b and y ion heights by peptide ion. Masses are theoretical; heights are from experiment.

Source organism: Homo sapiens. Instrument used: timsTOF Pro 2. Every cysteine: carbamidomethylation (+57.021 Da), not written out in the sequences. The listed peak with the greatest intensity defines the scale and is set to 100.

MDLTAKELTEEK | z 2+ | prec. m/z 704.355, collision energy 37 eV
247.075/60 (b2+);
276.155/100 (y2+);
360.159/33 (b3+);
405.198/39 (y3+);
461.206/82 (b4+);
506.246/77 (y4+);
532.244/31 (b5+);
619.330/41 (y5+);
660.339/45 (b6+);
748.372/57 (y6+);
789.381/46 (b7+);
876.467/38 (y7+);
902.465/47 (b8+);
947.504/53 (y8+);
1048.552/61 (y9+);
1132.555/14 (b10+);
1161.636/26 (y10+);
1261.598/87 (b11+);
1276.663/16 (y11+)

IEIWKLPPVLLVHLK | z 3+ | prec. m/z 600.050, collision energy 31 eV
243.134/42 (b2+);
260.197/47 (y2+);
356.218/64 (b3+);
397.256/38 (y3+);
440.768/55 (b7++);
459.810/64 (y8++);
489.295/58 (b8++);
496.324/34 (y4+);
508.337/64 (y9++);
538.829/37 (b9++);
542.297/29 (b4+);
564.879/41 (y10++);
595.371/44 (b10++);
609.408/100 (y5+);
628.926/70 (y11++);
670.392/34 (b5+);
701.447/35 (b12++);
721.966/29 (y12++);
722.492/52 (y6+);
778.508/17 (y13++);
783.476/37 (b6+);
821.561/31 (y7+);
843.029/41 (y14++);
880.529/27 (b7+);
918.614/28 (y8+);
977.582/24 (b8+);
1015.666/55 (y9+);
1076.650/14 (b9+);
1128.750/19 (y10+);
1189.734/17 (b10+);
1256.845/20 (y11+)

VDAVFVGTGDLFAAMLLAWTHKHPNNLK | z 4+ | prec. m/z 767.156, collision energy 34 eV
215.103/31 (b2+);
286.140/100 (b3+);
385.208/51 (b4+);
488.283/25 (y4+);
494.278/21 (y8++);
532.277/47 (b5+);
544.802/17 (y9++);
585.336/14 (y5+);
631.345/14 (b6+);
637.841/22 (y10++);
673.360/20 (y11++);
688.366/9 (b7+);
722.394/26 (y6+);
729.902/36 (y12++);
786.444/20 (y13++);
789.414/17 (b8+);
846.436/37 (b9+);
850.489/12 (y7+);
851.964/14 (y14++);
887.483/14 (y15++);
923.001/29 (y16++);
961.463/17 (b10+);
987.548/12 (y8+);
996.535/32 (y17++);
1053.078/14 (y18++);
1074.547/13 (b11+);
1088.596/2 (y9+);
1110.591/20 (y19++);
1139.102/31 (y20++);
1172.612/29 (b22++);
1189.625/26 (y21++);
1218.136/21 (y22++);
1267.670/16 (y23++);
1274.675/10 (y10+);
1292.652/5 (b13+);
1345.712/19 (y11+)

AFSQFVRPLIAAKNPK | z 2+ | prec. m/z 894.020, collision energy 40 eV
486.303/21 (y4+);
628.378/9 (y6+);
836.441/90 (b7+);
951.599/9 (y9+);
1301.736/62 (b12+);
1429.831/100 (b13+);
1543.874/40 (b14+)

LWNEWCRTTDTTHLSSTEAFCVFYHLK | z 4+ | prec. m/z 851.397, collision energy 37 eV
260.197/63 (y2+);
354.197/81 (y5++);
403.732/66 (y6++);
483.747/100 (y7++);
523.237/79 (b7++);
543.256/40 (b4+);
557.281/61 (y8++);
560.319/61 (y4+);
592.800/53 (y9++);
681.798/87 (b10++);
707.388/96 (y5+);
729.336/52 (b5+);
806.456/65 (y6+);
851.376/37 (b13++);
851.419/61 (y14++);
907.918/87 (b14++);
919.948/49 (y15++);
951.434/52 (b15++);
966.487/35 (y7+);
970.472/42 (y16++);
1020.996/42 (y17++);
1045.467/31 (b7+);
1078.510/46 (y18++);
1109.995/68 (b18++);
1113.555/33 (y8+);
1145.513/86 (b19++);
1146.515/52 (b8+);
1184.592/43 (y9+);
1219.047/22 (b20++);
1247.563/29 (b9+);
1422.131/36 (b23++);
1503.663/53 (b24++)

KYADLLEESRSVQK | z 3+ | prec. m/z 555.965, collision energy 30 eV
275.171/19 (y2+);
296.160/23 (b5++);
352.703/23 (b6++);
352.706/35 (y6++);
363.203/21 (b3+);
374.240/20 (y3+);
417.224/12 (b7++);
417.227/11 (y7++);
478.230/22 (b4+);
481.745/12 (b8++);
481.749/19 (y8++);
538.291/33 (y9++);
591.314/33 (b5+);
594.833/38 (y10++);
603.312/6 (b10++);
617.373/23 (y5+);
646.828/32 (b11++);
652.346/17 (y11++);
687.865/77 (y12++);
696.362/30 (b12++);
704.398/34 (b6+);
704.405/19 (y6+);
760.391/32 (b13++);
769.396/100 (y13++);
833.440/19 (b7+);
833.448/16 (y7+);
962.483/13 (b8+);
962.490/32 (y8+);
1075.574/9 (y9+);
1292.648/15 (b11+)

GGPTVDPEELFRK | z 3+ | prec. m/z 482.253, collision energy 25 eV
346.708/40 (y5++);
450.282/31 (y3+);
459.756/100 (y7++);
517.269/39 (y8++);
563.366/36 (y4+);
566.803/43 (y9++);
617.327/44 (y10++);
624.299/38 (b7+);
665.854/51 (y11++);
692.409/42 (y5+);
821.452/34 (y6+);
918.504/42 (y7+);
1033.531/13 (y8+);
1233.647/11 (y10+)

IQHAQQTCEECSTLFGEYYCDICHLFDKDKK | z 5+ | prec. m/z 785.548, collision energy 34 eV
275.208/53 (y2+);
317.182/44 (y5++);
353.685/55 (b6++);
390.235/62 (y3+);
484.224/100 (b8++);
518.330/67 (y4+);
548.746/81 (b9++);
578.305/43 (b5+);
613.267/65 (b10++);
633.357/42 (y5+);
652.345/50 (y10++);
693.282/98 (b11++);
706.363/51 (b6+);
709.858/45 (y11++);
736.798/41 (b12++);
780.425/46 (y6+);
787.322/73 (b13++);
789.874/49 (y12++);
807.411/28 (b7+);
871.405/63 (y13++);
893.509/45 (y7+);
917.398/49 (b15++);
945.909/32 (b16++);
952.937/44 (y14++);
967.441/25 (b8+);
1010.430/84 (b17++);
1017.458/47 (y15++);
1045.969/86 (y16++);
1096.484/37 (b9+);
1119.503/58 (y17++);
1176.045/55 (y18++);
1190.599/43 (y9+);
1226.569/51 (y19++);
1270.085/61 (y20++);
1686.721/29 (b14+)

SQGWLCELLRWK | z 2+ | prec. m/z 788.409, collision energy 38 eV
273.119/100 (b3+);
459.199/57 (b4+);
489.293/18 (y3+);
602.377/43 (y4+);
715.461/43 (y5+);
844.504/67 (y6+);
1004.535/29 (y7+);
1117.619/23 (y8+);
1243.625/21 (b10+);
1303.698/26 (y9+);
1360.719/35 (y10+)

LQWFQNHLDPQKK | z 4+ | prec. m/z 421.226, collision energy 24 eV
275.208/66 (y2+);
490.270/65 (y8++);
500.319/53 (y4+);
575.298/100 (b4+);
615.346/46 (y5+);
627.833/44 (y10++);
640.315/41 (b10++);
728.430/25 (y6+);
865.489/33 (y7+);
979.532/34 (y8+)

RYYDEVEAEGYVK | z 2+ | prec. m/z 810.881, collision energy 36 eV
598.262/86 (b4+);
666.346/100 (y6+);
727.305/89 (b5+);
955.416/40 (b7+);
1023.499/9 (y9+);
1155.495/50 (b9+);
1212.517/51 (b10+);
1375.580/49 (b11+);
1474.649/37 (b12+)

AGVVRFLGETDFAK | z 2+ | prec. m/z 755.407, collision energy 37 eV
228.134/77 (b3+);
365.218/81 (y3+);
581.293/72 (y5+);
710.336/40 (y6+);
743.456/44 (b7+);
767.357/55 (y7+);
800.478/70 (b8+);
880.441/100 (y8+);
929.520/46 (b9+);
1030.568/14 (b10+);
1145.595/35 (b11+);
1292.663/23 (b12+);
1363.700/6 (b13+)